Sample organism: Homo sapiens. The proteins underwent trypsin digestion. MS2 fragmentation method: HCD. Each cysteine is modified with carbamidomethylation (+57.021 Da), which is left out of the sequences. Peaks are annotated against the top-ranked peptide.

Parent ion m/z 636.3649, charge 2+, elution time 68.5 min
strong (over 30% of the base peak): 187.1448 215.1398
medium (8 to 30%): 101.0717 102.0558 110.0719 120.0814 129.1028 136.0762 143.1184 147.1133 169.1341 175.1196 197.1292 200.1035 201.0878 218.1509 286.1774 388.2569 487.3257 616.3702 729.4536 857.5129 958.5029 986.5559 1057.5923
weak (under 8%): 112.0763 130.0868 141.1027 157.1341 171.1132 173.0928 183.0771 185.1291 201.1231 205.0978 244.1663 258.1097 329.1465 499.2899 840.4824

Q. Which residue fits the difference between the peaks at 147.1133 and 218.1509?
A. Here the gap is 71.0376, a match for alanine (A) with its residue mass of 71.0371.

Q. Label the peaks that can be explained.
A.
ion	m/z
y1 +K	147.1133
y2 +A	218.1509
y4 +GI	388.2569
y5 +V	487.3257
y6 +E	616.3702
y7 +L	729.4536
y8 +Q	857.5129
y9 +E	986.5559
y10 +A	1057.5923
b2 +TL	215.1398
b3 +A	286.1774
y1-H2O	129.1028
y1-NH3	130.0868
y2-NH3	201.1231
y8-NH3	840.4824
b2-H2O	197.1292
a2	187.1448
GI-CO internal	143.1184
LA-CO internal	157.1341
GI internal	171.1132
AE-CO internal	173.0928
AE-H2O internal	183.0771
LA internal	185.1291
AE internal	201.0878
EQ internal	258.1097
AEQ internal	329.1465
imm(Q)	101.0717
imm(E)	102.0558

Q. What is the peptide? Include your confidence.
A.
#1 TLAEQLEVGIAK [near certain, 99%]